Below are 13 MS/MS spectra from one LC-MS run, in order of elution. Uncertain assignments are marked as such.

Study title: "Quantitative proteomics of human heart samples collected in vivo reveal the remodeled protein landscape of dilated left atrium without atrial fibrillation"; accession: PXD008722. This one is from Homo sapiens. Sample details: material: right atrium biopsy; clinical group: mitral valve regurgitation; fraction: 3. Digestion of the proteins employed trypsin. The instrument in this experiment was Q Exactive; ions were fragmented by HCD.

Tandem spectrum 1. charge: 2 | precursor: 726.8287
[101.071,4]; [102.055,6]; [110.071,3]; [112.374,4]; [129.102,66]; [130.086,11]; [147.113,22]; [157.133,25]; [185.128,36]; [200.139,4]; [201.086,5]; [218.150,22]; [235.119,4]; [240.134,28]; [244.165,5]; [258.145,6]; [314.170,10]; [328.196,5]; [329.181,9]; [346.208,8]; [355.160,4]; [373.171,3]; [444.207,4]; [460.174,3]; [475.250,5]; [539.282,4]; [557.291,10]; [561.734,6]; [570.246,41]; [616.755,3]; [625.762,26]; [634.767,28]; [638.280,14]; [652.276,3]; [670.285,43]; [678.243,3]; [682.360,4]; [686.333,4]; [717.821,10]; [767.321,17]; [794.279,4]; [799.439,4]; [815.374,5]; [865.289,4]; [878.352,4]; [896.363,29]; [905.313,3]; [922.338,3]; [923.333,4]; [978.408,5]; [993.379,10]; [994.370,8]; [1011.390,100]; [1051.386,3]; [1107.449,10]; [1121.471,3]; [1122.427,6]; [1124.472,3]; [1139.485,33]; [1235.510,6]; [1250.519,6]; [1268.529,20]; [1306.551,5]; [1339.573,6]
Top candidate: LAEKDEEM(+31.99)EQAK
Confidence: 90%
Close rivals: none close
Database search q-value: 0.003 | Stretches of unproven order: none
Identified fragments:
| m/z | ion |
|---|---|
| 101.071 | imm(Q) |
| 102.055 | imm(E) |
| 129.102 | y1-H2O |
| 130.086 | y1-NH3 |
| 147.113 | y1 |
| 157.133 | a2 |
| 185.128 | b2 |
| 200.139 | y2-H2O |
| 201.086 | internal AE |
| 218.150 | y2 |
| 240.134 | internal EK-H2O |
| 258.145 | internal EK |
| 314.170 | b3 |
| 328.196 | y3-H2O |
| 329.181 | y3-NH3 |
| 346.208 | y3 |
| 355.160 | internal EKD-H2O |
| 373.171 | internal EKD |
| 444.207 | internal AEKD |
| 475.250 | y4 |
| 539.282 | b5-H2O |
| 557.291 | b5 |
| 561.734 | y9-NH3++ |
| 570.246 | y9++ |
| 625.762 | y10-H2O++ |
| 634.767 | y10++ |
| 638.280 | y5 |
| 670.285 | y11++ |
| 686.333 | b6 |
| 717.821 | precursor-H2O++ |
| 767.321 | y6 |
| 815.374 | b7 |
| 878.352 | y7-H2O |
| 896.363 | y7 |
| 978.408 | b8 |
| 993.379 | y8-H2O |
| 994.370 | y8-NH3 |
| 1011.390 | y8 |
| 1107.449 | b9 |
| 1121.471 | y9-H2O |
| 1139.485 | y9 |
| 1235.510 | b10 |
| 1250.519 | y10-H2O |
| 1268.529 | y10 |
| 1306.551 | b11 |
| 1339.573 | y11 |

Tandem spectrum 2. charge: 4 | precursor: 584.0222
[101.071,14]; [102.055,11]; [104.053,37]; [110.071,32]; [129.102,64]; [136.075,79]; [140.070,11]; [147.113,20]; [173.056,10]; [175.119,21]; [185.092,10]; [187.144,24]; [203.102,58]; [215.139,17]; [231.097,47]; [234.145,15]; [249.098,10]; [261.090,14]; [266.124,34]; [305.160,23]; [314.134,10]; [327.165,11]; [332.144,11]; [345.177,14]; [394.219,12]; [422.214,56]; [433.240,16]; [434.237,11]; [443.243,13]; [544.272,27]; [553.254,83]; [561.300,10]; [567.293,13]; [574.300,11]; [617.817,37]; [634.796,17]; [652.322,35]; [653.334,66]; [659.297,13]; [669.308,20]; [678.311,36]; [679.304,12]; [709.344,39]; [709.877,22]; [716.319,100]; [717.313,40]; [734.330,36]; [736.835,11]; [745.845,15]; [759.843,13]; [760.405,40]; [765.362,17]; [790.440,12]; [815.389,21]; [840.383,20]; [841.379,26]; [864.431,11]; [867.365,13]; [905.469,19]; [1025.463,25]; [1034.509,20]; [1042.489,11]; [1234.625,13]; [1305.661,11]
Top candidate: HQGVMVGMGQKDSYVGD(-18.01)EAQSK
Confidence: 60%
Close rivals: HQGVMVGMGQKDSYVGDE(-18.01)AQSK (30%)
Positional isomers that this scan does not fully resolve.
Identified fragments (first sequence):
| m/z | ion |
|---|---|
| 101.071 | imm(Q) |
| 102.055 | imm(E) |
| 104.053 | imm(M) |
| 110.071 | imm(H) |
| 129.102 | y1-H2O |
| 136.075 | imm(Y) |
| 147.113 | y1 |
| 234.145 | y2 |
| 249.098 | b2-NH3 |
| 266.124 | b2 |
| 345.177 | y3-NH3 |
| 394.219 | a4 |
| 422.214 | b4 |
| 433.240 | y4 |
| 544.272 | y5-H2O |
| 553.254 | b5 |
| 634.796 | b12++ |
| 652.322 | b6 |
| 659.297 | y6 |
| 669.308 | b13-H2O++ |
| 678.311 | b13++ |
| 709.344 | b7 |
| 716.319 | y7 |
| 759.843 | b14++ |
| 815.389 | y8 |
| 840.383 | b8 |
| 841.379 | y16++ |
| 1025.463 | b10 |

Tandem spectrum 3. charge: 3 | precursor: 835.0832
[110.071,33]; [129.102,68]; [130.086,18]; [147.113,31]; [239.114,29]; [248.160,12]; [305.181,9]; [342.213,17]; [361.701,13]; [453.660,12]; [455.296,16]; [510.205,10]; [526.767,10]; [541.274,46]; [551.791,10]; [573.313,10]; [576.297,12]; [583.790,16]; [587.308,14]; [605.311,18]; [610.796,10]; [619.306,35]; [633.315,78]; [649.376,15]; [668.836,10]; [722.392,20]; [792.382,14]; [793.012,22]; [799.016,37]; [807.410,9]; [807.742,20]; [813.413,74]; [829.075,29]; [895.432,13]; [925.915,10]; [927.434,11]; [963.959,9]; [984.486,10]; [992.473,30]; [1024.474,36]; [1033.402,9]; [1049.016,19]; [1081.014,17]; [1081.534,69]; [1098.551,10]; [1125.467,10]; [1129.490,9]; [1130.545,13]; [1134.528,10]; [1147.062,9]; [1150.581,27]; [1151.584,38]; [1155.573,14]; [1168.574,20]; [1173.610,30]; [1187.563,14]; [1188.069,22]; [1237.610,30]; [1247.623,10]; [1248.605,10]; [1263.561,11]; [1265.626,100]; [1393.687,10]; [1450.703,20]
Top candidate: KNVLGHM(+15.99)QQGGAPSPFDRNFGTK isolated at M+1
Confidence: 99%
Close rivals: none close
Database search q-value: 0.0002 | Stretches of unproven order: G5-H6, M7-Q9, F16-D17, R18-F20
Identified fragments:
| m/z | ion |
|---|---|
| 110.071 | imm(H) |
| 129.102 | y1-H2O |
| 130.086 | y1-NH3 |
| 147.113 | y1 |
| 248.160 | y2 |
| 305.181 | y3 |
| 342.213 | b3 |
| 361.701 | y6++ |
| 455.296 | b4 |
| 526.767 | b9++ |
| 541.274 | y9++ |
| 583.790 | b11++ |
| 610.796 | b12-NH3++ |
| 619.306 | b12++ |
| 633.315 | y11++ |
| 649.376 | b6 |
| 668.836 | y12++ |
| 722.392 | y6 |
| 813.413 | precursor-CH4SO+++ |
| 829.075 | precursor-NH3+++ |
| 895.432 | y17-CH4SO++ |
| 927.434 | y17++ |
| 984.486 | y8 |
| 992.473 | y19-CH4SO++ |
| 1024.474 | y19++ |
| 1049.016 | y20-CH4SO++ |
| 1081.014 | y20++ |
| 1081.534 | y9 |
| 1098.551 | y21-CH4SO++ |
| 1130.545 | y21++ |
| 1155.573 | y22-CH4SO++ |
| 1168.574 | y10 |
| 1173.610 | b12-CH4SO |
| 1187.563 | y22++ |
| 1188.069 | y22++ isotope |
| 1237.610 | b12 |
| 1247.623 | y11-H2O |
| 1248.605 | y11-NH3 |
| 1265.626 | y11 |
| 1393.687 | y13 |
| 1450.703 | y14 |

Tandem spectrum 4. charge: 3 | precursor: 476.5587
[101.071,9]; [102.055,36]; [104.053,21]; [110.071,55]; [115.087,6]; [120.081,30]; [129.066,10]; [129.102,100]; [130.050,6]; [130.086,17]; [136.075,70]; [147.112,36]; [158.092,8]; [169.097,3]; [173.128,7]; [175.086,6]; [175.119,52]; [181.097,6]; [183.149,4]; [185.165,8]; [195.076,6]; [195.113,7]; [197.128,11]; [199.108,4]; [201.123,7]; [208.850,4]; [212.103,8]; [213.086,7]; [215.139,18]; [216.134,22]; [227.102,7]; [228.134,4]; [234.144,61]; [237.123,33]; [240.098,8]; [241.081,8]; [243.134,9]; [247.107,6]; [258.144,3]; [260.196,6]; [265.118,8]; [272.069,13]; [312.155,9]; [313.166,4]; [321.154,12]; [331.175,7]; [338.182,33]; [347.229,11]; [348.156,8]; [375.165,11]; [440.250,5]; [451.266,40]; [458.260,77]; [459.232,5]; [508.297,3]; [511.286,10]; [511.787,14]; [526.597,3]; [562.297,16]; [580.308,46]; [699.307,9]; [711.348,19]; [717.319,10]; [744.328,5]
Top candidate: KW(+15.99)QEEMELYR
Confidence: 75%
Close rivals: none close
Identified fragments:
| m/z | ion |
|---|---|
| 101.071 | imm(Q) |
| 102.055 | imm(E) |
| 104.053 | imm(M) |
| 136.075 | imm(Y) |
| 158.092 | y1-NH3 |
| 175.119 | y1 |
| 313.166 | b2-H2O |
| 321.154 | y2-NH3 |
| 331.175 | b2 |
| 338.182 | y2 |
| 451.266 | y3 |
| 459.232 | b3 |
| 562.297 | y4-H2O |
| 580.308 | y4 |
| 699.307 | b5-H2O |
| 711.348 | y5 |
| 717.319 | b5 |

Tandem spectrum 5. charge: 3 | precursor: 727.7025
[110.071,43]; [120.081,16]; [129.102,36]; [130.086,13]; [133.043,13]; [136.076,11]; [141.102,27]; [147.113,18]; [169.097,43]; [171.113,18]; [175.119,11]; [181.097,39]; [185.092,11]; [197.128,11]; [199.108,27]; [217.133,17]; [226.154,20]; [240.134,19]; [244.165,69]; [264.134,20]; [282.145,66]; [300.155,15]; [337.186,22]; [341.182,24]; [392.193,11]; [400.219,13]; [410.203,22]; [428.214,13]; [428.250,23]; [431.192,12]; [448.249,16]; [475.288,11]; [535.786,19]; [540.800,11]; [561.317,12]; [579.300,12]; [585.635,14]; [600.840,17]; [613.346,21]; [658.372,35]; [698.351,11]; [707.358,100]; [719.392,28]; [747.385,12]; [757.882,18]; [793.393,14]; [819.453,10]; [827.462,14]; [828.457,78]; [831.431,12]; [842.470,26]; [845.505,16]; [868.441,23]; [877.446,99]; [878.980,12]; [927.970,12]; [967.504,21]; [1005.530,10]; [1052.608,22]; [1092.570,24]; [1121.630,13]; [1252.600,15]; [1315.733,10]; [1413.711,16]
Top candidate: GAPTTPAATPPS(+79.97)PKGGLATPSPK
Confidence: 98%
Close rivals: none close
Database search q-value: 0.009 | Stretches of unproven order: G1-T4, P6-A8, P10-S12, P13-K14, G15-T19, P20-S21
Identified fragments:
| m/z | ion |
|---|---|
| 129.102 | y1-H2O |
| 130.086 | y1-NH3 |
| 141.102 | internal AP-CO |
| 147.113 | y1 |
| 169.097 | internal AP |
| 171.113 | internal GL |
| 181.097 | internal PT-H2O |
| 185.092 | internal PS |
| 199.108 | internal PT |
| 226.154 | y2-H2O |
| 240.134 | internal PAA |
| 244.165 | y2 |
| 264.134 | internal PSP-H2O |
| 282.145 | internal PSP |
| 300.155 | internal PTT |
| 341.182 | internal TPAA |
| 400.219 | a5 |
| 410.203 | b5-H2O |
| 428.214 | b5 |
| 428.250 | y4 |
| 561.317 | y12-H3PO4++ |
| 658.372 | y14-H3PO4++ |
| 698.351 | y14-H2O++ |
| 707.358 | y14++ |
| 757.882 | y15++ |
| 827.462 | y9 |
| 878.980 | y19-H3PO4++ |
| 927.970 | y19++ |
| 1052.608 | y11 |
| 1121.630 | y12-H3PO4 |
| 1315.733 | y14-H3PO4 |
| 1413.711 | y14 |

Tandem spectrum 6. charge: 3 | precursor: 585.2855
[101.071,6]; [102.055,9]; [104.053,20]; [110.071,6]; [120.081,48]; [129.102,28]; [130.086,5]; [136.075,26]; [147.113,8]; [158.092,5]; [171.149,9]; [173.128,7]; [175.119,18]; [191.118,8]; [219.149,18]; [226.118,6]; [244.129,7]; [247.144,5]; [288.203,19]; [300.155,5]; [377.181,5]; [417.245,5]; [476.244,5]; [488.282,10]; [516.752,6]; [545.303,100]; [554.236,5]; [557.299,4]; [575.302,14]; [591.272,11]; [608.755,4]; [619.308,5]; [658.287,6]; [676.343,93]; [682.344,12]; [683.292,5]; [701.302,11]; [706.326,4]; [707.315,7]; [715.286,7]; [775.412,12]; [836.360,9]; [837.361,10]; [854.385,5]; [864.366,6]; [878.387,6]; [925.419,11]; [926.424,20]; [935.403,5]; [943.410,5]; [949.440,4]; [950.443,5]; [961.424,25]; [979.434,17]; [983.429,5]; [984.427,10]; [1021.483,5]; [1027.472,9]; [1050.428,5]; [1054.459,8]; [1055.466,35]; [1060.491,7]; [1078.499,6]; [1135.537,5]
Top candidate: VFDKESN(+0.98)GTVMGAELR
Confidence: 95%
Close rivals: none close
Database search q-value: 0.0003 | Stretches of unproven order: V1-F2, D3-E5, S6-G8
Identified fragments:
| m/z | ion |
|---|---|
| 102.055 | imm(E) |
| 104.053 | imm(M) |
| 120.081 | imm(F) |
| 158.092 | y1-NH3 |
| 175.119 | y1 |
| 219.149 | a2 |
| 244.129 | internal DK |
| 247.144 | b2 |
| 288.203 | y2 |
| 417.245 | y3 |
| 488.282 | y4 |
| 545.303 | y5 |
| 619.308 | b5 |
| 676.343 | y6 |
| 775.412 | y7 |
| 878.387 | b8 |
| 961.424 | b9-H2O |
| 979.434 | b9 |
| 1060.491 | b10-H2O |
| 1078.499 | b10 |
| 1135.537 | y11 |

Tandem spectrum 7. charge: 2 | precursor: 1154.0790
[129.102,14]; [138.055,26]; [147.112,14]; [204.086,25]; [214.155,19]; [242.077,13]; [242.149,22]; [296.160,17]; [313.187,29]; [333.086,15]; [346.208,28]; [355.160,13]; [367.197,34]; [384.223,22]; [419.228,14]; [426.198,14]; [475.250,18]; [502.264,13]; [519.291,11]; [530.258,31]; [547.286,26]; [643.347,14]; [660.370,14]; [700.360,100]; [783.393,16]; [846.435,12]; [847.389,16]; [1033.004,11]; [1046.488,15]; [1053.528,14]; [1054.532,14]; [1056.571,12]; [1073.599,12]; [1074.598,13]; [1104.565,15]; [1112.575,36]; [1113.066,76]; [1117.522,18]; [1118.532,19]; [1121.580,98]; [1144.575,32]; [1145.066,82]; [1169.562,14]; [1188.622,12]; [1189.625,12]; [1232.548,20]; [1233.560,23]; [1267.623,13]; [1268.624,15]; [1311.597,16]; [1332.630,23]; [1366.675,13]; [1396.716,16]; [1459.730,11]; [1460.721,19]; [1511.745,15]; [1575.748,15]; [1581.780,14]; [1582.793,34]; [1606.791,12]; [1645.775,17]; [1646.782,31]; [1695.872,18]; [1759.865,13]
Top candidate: QLAAYIADKVDAAQM(+15.99)PQEAQK isolated at M+2
Confidence: 99%
Close rivals: none close
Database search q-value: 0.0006 | Stretches of unproven order: Q1-L2, A7-D8, K9-V10, A13-Q14, P16-Q17, A19-Q20
Identified fragments:
| m/z | ion |
|---|---|
| 129.102 | y1-H2O |
| 147.112 | y1 |
| 214.155 | a2 |
| 242.149 | b2 |
| 296.160 | b3-NH3 |
| 313.187 | b3 |
| 346.208 | y3 |
| 355.160 | internal PQE |
| 367.197 | b4-NH3 |
| 384.223 | b4 |
| 419.228 | internal LAAY |
| 426.198 | internal PQEA |
| 475.250 | y4 |
| 519.291 | a5 |
| 530.258 | b5-NH3 |
| 547.286 | b5 |
| 643.347 | b6-NH3 |
| 660.370 | b6 |
| 700.360 | y6 |
| 783.393 | y7-CH4SO |
| 846.435 | b8 |
| 847.389 | y7 |
| 1046.488 | y9 |
| 1053.528 | y10-CH4SO |
| 1054.532 | y10-CH4SO isotope |
| 1056.571 | b10-NH3 |
| 1073.599 | b10 |
| 1074.598 | b10 isotope |
| 1117.522 | y10 |
| 1118.532 | y10 isotope |
| 1188.622 | b11 |
| 1189.625 | b11 isotope |
| 1232.548 | y11 |
| 1233.560 | y11 isotope |
| 1267.623 | y12-CH4SO |
| 1268.624 | y12-CH4SO isotope |
| 1459.730 | y13 |
| 1460.721 | y13 isotope |
| 1581.780 | y15-CH4SO |
| 1582.793 | y15-CH4SO isotope |
| 1645.775 | y15 |
| 1646.782 | y15 isotope |

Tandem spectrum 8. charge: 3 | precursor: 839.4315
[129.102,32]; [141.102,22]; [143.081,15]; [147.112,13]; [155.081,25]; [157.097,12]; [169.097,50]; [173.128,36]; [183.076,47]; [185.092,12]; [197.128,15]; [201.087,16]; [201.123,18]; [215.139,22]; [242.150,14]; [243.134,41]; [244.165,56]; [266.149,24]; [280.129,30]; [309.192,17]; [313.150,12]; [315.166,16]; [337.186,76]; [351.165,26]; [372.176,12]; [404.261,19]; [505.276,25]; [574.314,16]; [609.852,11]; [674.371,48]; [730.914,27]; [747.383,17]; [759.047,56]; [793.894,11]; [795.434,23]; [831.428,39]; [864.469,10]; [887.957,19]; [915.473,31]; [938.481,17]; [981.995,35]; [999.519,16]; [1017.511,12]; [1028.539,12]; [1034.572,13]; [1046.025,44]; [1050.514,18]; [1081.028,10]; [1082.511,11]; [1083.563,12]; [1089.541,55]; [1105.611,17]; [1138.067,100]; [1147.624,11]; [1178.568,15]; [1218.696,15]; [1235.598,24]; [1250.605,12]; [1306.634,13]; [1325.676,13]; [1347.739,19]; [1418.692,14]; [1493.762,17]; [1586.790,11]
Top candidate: AAVPSGASTGIYEALELRDND(-18.01)KTR
Confidence: 15%
Close rivals: AAVPSGASTGIYEALELRD(-18.01)NDKTR (15%)
Positional isomers that this scan does not fully resolve.
Identified fragments (first sequence):
| m/z | ion |
|---|---|
| 143.081 | b2 |
| 242.150 | b3 |
| 313.150 | internal PSGA |
| 404.261 | y3 |
| 759.047 | y21+++ |
| 793.894 | y13-H2O++ |
| 887.957 | y15++ |
| 938.481 | y16++ |
| 981.995 | y17++ |
| 1017.511 | y18++ |
| 1046.025 | y19++ |
| 1081.028 | y20-NH3++ |
| 1089.541 | y20++ |
| 1138.067 | y21++ |
| 1586.790 | y13-H2O |

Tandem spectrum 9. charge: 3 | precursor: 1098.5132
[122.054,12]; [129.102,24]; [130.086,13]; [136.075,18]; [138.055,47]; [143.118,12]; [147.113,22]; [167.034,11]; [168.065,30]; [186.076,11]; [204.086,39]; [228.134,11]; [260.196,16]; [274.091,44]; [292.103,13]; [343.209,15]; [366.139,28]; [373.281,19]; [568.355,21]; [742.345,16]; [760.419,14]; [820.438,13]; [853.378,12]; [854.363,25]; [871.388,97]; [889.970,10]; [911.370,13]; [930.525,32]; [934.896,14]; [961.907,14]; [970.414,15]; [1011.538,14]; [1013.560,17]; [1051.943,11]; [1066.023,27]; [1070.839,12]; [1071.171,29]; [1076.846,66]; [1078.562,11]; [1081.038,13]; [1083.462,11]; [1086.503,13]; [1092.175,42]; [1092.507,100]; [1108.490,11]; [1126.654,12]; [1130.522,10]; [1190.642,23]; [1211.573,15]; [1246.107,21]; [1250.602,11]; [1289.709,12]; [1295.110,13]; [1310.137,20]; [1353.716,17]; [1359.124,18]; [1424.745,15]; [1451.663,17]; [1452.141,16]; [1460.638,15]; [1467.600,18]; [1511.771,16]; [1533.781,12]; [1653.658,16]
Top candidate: unassigned

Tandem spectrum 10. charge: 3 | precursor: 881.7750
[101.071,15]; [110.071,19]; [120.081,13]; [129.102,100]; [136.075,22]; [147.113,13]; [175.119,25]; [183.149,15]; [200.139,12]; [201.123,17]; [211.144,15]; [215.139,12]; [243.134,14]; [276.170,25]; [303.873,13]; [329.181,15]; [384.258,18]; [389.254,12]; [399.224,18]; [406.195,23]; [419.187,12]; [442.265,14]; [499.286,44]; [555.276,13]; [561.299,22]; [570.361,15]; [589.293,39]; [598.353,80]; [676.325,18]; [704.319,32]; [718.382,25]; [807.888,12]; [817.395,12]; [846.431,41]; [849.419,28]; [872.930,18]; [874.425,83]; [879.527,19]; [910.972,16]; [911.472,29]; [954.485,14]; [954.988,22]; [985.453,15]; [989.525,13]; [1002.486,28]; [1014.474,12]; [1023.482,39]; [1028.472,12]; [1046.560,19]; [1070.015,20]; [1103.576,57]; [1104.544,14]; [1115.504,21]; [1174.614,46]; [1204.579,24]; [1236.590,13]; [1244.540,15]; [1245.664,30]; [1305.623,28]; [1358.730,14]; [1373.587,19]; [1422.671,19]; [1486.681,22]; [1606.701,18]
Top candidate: no confident match

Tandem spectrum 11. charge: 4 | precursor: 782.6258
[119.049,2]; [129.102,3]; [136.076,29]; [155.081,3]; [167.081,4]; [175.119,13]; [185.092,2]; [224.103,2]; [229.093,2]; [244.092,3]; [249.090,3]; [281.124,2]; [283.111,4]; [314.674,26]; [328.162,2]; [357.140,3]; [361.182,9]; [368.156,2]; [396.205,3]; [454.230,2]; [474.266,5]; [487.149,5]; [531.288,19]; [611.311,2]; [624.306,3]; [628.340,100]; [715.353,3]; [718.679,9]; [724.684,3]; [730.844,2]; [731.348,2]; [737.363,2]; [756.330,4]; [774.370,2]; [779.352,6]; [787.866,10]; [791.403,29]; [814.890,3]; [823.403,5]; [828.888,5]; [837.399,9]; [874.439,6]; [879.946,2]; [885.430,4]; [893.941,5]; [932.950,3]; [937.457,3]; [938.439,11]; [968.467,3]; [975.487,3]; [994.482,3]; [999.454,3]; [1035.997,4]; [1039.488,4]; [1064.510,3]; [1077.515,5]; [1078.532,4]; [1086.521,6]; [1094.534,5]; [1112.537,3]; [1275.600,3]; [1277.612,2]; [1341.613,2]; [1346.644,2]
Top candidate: C(+39.99)DIDIRKDLYANNVLSGGTTM(+15.99)YPGIADR
Confidence: 70%
Close rivals: none close
Identified fragments:
| m/z | ion |
|---|---|
| 136.076 | imm(Y) |
| 155.081 | internal PG |
| 175.119 | y1 |
| 229.093 | internal NN |
| 249.090 | internal TM(+15.99) |
| 314.674 | y6++ |
| 328.162 | internal NNV |
| 361.182 | y3 |
| 396.205 | y7++ |
| 454.230 | internal PGIAD |
| 474.266 | y4 |
| 487.149 | b4 |
| 531.288 | y5 |
| 611.311 | y6-NH3 |
| 628.340 | y6 |
| 730.844 | b12++ |
| 731.348 | b12++ isotope |
| 756.330 | b6 |
| 774.370 | y7-NH3 |
| 779.352 | b13-NH3++ |
| 787.866 | b13++ |
| 791.403 | y7 |
| 828.888 | b14-NH3++ |
| 837.399 | b14++ |
| 874.439 | y8-CH4SO |
| 885.430 | b15-NH3++ |
| 893.941 | b15++ |
| 937.457 | b16++ |
| 938.439 | y8 |
| 975.487 | y9-CH4SO |
| 994.482 | b18++ |
| 999.454 | b8 |
| 1035.997 | b19-H2O++ |
| 1039.488 | y9 |
| 1086.521 | b20-H2O++ |
| 1094.534 | b9-H2O |
| 1112.537 | b9 |
| 1275.600 | b10 |
| 1277.612 | y13-CH4SO |
| 1341.613 | y13 |
| 1346.644 | b11 |

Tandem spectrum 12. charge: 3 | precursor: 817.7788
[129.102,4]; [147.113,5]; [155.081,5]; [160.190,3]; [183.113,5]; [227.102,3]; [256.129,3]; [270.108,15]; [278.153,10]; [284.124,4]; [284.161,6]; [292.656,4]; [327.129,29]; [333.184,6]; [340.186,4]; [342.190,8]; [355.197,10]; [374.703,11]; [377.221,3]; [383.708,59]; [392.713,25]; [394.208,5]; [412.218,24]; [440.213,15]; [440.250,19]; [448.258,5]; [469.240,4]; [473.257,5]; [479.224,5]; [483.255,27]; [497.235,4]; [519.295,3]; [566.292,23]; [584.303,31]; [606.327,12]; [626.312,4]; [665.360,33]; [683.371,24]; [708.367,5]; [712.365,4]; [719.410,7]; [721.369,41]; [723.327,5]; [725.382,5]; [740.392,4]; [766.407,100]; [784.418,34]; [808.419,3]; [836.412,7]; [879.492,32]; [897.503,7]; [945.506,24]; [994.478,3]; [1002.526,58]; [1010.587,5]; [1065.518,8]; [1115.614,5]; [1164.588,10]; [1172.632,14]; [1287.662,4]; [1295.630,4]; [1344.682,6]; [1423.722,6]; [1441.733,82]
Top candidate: not identified

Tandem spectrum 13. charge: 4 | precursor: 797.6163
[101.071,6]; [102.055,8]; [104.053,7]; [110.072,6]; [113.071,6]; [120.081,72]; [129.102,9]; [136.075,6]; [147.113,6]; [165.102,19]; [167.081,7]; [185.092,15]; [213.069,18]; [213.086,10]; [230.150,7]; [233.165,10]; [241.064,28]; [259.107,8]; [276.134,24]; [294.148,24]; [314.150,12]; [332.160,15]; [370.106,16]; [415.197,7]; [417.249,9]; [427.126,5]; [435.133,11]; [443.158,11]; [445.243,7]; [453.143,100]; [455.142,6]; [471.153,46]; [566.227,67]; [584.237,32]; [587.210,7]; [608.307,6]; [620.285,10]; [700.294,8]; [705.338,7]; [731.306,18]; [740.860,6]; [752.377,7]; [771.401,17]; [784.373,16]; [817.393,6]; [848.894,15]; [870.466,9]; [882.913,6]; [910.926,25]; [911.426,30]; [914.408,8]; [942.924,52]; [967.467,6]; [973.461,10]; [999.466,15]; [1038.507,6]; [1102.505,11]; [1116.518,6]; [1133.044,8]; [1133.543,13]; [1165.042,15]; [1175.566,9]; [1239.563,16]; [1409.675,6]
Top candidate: C(+39.99)PETLFQPSFIGMESAGIHETTYNSIM(+15.99)K
Confidence: 75%
Close rivals: none close
Identified fragments:
| m/z | ion |
|---|---|
| 101.071 | imm(Q) |
| 102.055 | imm(E) |
| 104.053 | imm(M) |
| 110.072 | imm(H) |
| 120.081 | imm(F) |
| 129.102 | y1-H2O |
| 136.075 | imm(Y) |
| 147.113 | y1 |
| 167.081 | internal PS-H2O |
| 185.092 | internal PS |
| 213.069 | a2 |
| 230.150 | y2-CH4SO |
| 241.064 | b2 |
| 276.134 | internal FQ |
| 294.148 | y2 |
| 314.150 | internal PSF-H2O |
| 332.160 | internal PSF |
| 370.106 | b3 |
| 443.158 | a4 |
| 445.243 | internal PSFI |
| 453.143 | b4-H2O |
| 471.153 | b4 |
| 566.227 | b5-H2O |
| 584.237 | b5 |
| 608.307 | y5 |
| 620.285 | y10++ |
| 705.338 | y12++ |
| 731.306 | b6 |
| 740.860 | y13++ |
| 752.377 | y14-CH4SO++ |
| 784.373 | y14++ |
| 848.894 | y15++ |
| 910.926 | y17-CH4SO++ |
| 911.426 | y17-CH4SO++ isotope |
| 914.408 | y16++ |
| 942.924 | y17++ |
| 967.467 | y18-CH4SO++ |
| 973.461 | y8 |
| 999.466 | y18++ |
| 1038.507 | y9-CH4SO |
| 1102.505 | y9 |
| 1116.518 | y20++ |
| 1133.044 | y21-CH4SO++ |
| 1133.543 | y21-CH4SO++ isotope |
| 1165.042 | y21++ |
| 1175.566 | y10-CH4SO |
| 1239.563 | y10 |
| 1409.675 | y12 |